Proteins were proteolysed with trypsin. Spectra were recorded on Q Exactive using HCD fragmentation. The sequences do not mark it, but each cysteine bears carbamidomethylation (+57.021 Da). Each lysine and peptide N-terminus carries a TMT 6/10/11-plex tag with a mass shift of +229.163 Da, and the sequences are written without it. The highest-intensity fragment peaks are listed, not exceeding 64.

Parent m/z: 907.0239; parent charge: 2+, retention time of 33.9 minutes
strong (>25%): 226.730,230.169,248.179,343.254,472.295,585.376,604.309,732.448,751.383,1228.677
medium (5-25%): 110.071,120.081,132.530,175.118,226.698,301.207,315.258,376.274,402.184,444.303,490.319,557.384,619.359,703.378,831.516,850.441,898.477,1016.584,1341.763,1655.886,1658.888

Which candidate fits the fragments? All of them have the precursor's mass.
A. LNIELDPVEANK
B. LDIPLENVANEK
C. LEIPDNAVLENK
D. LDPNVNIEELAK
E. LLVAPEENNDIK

Candidate C, LEIPDNAVLENK. Ion types: b and y; matched: 3 for A, 3 for B, 11 for C, 2 for D and 2 for E.

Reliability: 0.99
Matched peaks: 230.17 (cleaved tag), 315.26 (a1), 343.25 (b1), 376.27 (y1), 444.30 (a2), 472.30 (b2), 490.32 (y2), 557.38 (a3), 585.38 (b3), 619.36 (y3), 732.45 (y4), 831.52 (y5), 1016.58 (y7), 1228.68 (y9), 1341.76 (y10)